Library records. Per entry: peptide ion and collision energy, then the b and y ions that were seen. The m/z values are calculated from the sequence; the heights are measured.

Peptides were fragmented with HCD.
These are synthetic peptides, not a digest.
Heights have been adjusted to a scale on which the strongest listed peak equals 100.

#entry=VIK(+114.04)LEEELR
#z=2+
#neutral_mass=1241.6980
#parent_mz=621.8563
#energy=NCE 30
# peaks
175.12 11 [y1]
213.16 16 [b2]
288.20 16 [y2]
417.25 7 [y3]
455.30 21 [b3]
515.78 67 [y7++]
546.29 17 [y4]
568.38 4 [b4]
572.32 36 [y8++]
675.33 52 [y5]
697.42 1 [b5]
788.41 100 [y6]
826.47 1 [b6]
955.51 2 [b7]
1030.55 89 [y7]
1143.64 5 [y8]
END

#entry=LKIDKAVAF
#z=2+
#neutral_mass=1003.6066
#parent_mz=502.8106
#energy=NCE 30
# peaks
166.09 68 [y1]
237.12 55 [y2]
242.19 67 [b2]
355.27 15 [b3]
384.75 9 [b7++]
420.27 11 [b8++]
446.27 66 [y8++]
470.30 10 [b4]
650.35 34 [y6]
669.43 17 [b6]
763.43 100 [y7]
768.50 27 [b7]
839.53 20 [b8]
891.53 11 [y8]
END

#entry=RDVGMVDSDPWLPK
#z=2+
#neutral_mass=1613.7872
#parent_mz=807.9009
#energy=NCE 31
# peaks
147.11 11 [y1]
244.17 100 [y2]
272.14 2 [b2]
357.25 12 [y3]
488.21 4 [b9++]
536.74 13 [b10++]
543.33 1 [y4]
559.27 4 [b5]
629.78 3 [b11++]
640.38 35 [y5]
658.33 4 [b6]
686.32 2 [b12++]
773.36 16 [b7]
842.44 2 [y7]
860.39 1 [b8]
975.42 94 [b9]
1072.47 7 [b10]
1258.55 15 [b11]
1343.67 14 [y12]
1371.64 32 [b12]
END

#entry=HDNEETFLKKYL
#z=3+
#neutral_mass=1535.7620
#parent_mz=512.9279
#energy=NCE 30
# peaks
132.10 42 [y1]
253.09 42 [b2]
295.17 32 [y2]
313.11 11 [b5++]
332.72 21 [y5++]
363.64 21 [b6++]
367.14 16 [b3]
406.26 32 [y6++]
423.26 42 [y3]
456.78 53 [y7++]
496.18 95 [b4]
521.30 5 [y8++]
551.36 63 [y4]
621.81 58 [b10++]
625.22 100 [b5]
642.85 21 [y10++]
664.44 53 [y5]
700.36 47 [y11++]
703.34 53 [b11++]
726.27 63 [b6]
811.51 32 [y6]
873.34 37 [b7]
912.56 16 [y7]
986.42 21 [b8]
1114.52 5 [b9]
END

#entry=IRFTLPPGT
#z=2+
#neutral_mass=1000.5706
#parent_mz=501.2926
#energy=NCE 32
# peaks
120.07 13 [y1]
270.19 2 [b2]
274.14 15 [y3]
364.73 8 [b6++]
371.19 56 [y4]
413.25 1 [b7++]
518.31 11 [b4]
631.39 100 [b5]
728.45 6 [b6]
882.52 9 [b8]
END

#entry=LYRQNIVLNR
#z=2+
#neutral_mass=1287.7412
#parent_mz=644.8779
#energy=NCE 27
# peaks
175.12 100 [y1]
277.15 18 [b2]
289.16 21 [y2]
394.72 11 [b6++]
402.25 29 [y3]
433.26 46 [b3]
444.26 11 [b7++]
501.31 39 [y4]
506.80 21 [y8++]
561.31 11 [b4]
588.34 11 [y9++]
614.40 18 [y5]
675.36 7 [b5]
728.44 32 [y6]
788.44 32 [b6]
856.50 68 [y7]
887.51 64 [b7]
1000.59 39 [b8]
1114.64 75 [b9]
END

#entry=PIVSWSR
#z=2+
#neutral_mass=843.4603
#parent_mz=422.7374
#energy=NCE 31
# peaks
175.12 11 [y1]
211.14 27 [b2]
262.15 1 [y2]
310.21 3 [b3]
448.23 5 [y3]
535.26 33 [y4]
634.33 100 [y5]
747.41 34 [y6]
END

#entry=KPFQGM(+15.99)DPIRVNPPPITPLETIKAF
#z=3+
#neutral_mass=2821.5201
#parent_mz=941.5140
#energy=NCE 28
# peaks
166.09 7 [y1]
226.15 10 [b2]
365.22 41 [y3]
478.30 7 [y4]
579.35 3 [y5]
700.36 24 [b12++]
712.41 10 [y13++]
748.89 10 [b13++]
797.41 3 [b14++]
820.37 21 [b7]
902.48 38 [b16++]
918.53 7 [y8]
953.01 100 [b17++]
1002.09 24 [y18++]
1058.07 14 [b19++]
1122.60 17 [b20++]
1173.12 31 [b21++]
1229.66 21 [b22++]
END

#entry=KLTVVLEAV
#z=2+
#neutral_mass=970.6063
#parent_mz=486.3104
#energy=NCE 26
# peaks
118.09 52 [y1]
189.12 57 [y2]
242.19 2 [b2]
318.17 7 [y3]
327.73 5 [b6++]
343.23 2 [b3]
392.25 12 [b7++]
427.77 3 [b8++]
431.25 4 [y4]
442.30 8 [b4]
530.32 2 [y5]
541.37 34 [b5]
654.45 40 [b6]
783.50 100 [b7]
854.53 67 [b8]
END

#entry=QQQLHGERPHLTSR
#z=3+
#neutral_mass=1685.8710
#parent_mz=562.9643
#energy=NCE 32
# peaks
175.12 43 [y1]
257.12 7 [b2]
433.75 11 [y7++]
498.27 7 [b4]
526.78 75 [y9++]
595.31 100 [y10++]
651.85 43 [y11++]
710.39 18 [y6]
715.88 61 [y12++]
779.91 11 [y13++]
END

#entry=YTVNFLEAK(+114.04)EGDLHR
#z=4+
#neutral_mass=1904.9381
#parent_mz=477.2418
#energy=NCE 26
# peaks
175.12 8 [y1]
213.13 13 [y3++]
265.12 19 [b2]
299.16 3 [y5++]
312.18 11 [y2]
347.18 6 [y8+++]
363.68 2 [y6++]
364.19 3 [b3]
390.20 4 [y9+++]
425.26 9 [y3]
427.89 5 [y10+++]
476.91 7 [y11+++]
478.23 16 [b4]
484.75 26 [y7++]
514.93 4 [y12+++]
520.27 53 [y8++]
540.29 4 [y4]
547.95 9 [y13+++]
581.63 7 [y14+++]
584.79 100 [y9++]
597.31 28 [y5]
625.30 32 [b5]
641.33 36 [y10++]
714.87 35 [y11++]
726.35 23 [y6]
738.38 3 [b6]
741.35 1 [b12++]
771.89 48 [y12++]
821.42 1 [y13++]
968.49 2 [y7]
1039.53 4 [y8]
1168.57 1 [y9]
END

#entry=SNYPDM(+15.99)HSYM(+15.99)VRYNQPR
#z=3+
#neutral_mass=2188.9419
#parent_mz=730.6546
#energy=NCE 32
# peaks
175.12 7 [y1]
202.08 100 [b2]
272.17 4 [y2]
365.15 10 [b3]
417.22 3 [y6++]
514.27 1 [y4]
540.27 1 [y8++]
621.81 7 [y9++]
665.32 24 [y10++]
677.34 6 [y5]
733.85 22 [y11++]
807.37 12 [y12++]
864.88 12 [y13++]
913.41 53 [y14++]
994.94 7 [y15++]
END

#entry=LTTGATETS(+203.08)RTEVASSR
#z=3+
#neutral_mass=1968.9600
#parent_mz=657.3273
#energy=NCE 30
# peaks
215.14 12 [b2]
598.30 2 [y9++]
648.82 8 [y10++]
713.34 10 [y11++]
726.35 4 [b12++]
763.87 31 [y12++]
799.39 14 [y13++]
827.90 48 [y14++]
878.42 100 [y15++]
928.95 27 [y16++]
END